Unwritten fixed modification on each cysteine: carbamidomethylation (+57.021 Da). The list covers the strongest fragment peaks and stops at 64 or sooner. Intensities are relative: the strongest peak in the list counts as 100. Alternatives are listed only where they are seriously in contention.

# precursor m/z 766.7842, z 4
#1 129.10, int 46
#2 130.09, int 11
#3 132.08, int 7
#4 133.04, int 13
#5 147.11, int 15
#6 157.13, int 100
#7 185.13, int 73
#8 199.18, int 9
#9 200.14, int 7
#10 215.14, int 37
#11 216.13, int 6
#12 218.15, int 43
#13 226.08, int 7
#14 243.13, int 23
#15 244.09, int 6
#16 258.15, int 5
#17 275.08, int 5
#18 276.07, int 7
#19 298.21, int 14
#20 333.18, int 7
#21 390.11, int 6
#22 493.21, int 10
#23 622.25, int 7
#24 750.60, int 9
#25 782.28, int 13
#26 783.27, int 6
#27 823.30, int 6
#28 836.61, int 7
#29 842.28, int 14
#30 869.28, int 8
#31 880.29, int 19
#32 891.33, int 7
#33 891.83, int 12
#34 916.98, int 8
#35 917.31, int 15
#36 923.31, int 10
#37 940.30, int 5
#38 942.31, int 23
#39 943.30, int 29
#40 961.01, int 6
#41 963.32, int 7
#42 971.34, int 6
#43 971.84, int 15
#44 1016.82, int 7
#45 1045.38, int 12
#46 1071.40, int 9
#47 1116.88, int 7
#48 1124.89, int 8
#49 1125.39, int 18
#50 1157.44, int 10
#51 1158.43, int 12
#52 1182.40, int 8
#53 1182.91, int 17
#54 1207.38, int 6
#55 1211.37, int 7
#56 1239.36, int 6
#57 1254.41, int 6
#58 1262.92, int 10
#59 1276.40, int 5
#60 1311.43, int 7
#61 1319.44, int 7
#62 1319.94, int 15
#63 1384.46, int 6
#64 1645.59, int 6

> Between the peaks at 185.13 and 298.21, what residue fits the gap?
The peaks are 113.08 apart, matching leucine or isoleucine (L/I) with residue mass 113.08.

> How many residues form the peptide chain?
It contains 24 residues.

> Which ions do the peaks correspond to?
y1-18 (129.10) | y1-17 (130.09) | immonium C(cam) (133.04) | y1 (147.11) | a2 (157.13) | b2 (185.13) | y2-18 (200.14) | int LE-28 (215.14) | int SK (216.13) | y2 (218.15) | int EN-18 (226.08) | int LE (243.13) | int EN (244.09) | int NC (275.08) | int CD (276.07) | b3 (298.21) | y3 (333.18) | int NCD (390.11) | y4 (493.21) | y5 (622.25) | y6 (782.28) | y6 13C (783.27) | y14^2+ (891.33) | y14^2+ 13C (891.83) | y7 (942.31) | y15^2+ (971.34) | y17^2+ (1124.89) | y17^2+ 13C (1125.39) | y9 (1157.44) | y9 13C (1158.43) | y18^2+ (1182.40) | y18^2+ 13C (1182.91) | y20^2+ (1319.44) | y20^2+ 13C (1319.94)

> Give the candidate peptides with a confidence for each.
ALLENCDCFCHDENESKCCECDAK
Match confidence: fairly high, 90%
Next best: none found

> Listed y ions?
y1, y2, y3, y4, y5, y6, y7, y9, y14, y15, y17, y18 and y20.

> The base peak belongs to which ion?
Ion a2 is the peak at m/z 157.13: the first 2 residues (AL), charge 1+, minus CO.

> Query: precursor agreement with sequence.
Referenced to the computed m/z of 766.7881, the error is -5.0 ppm.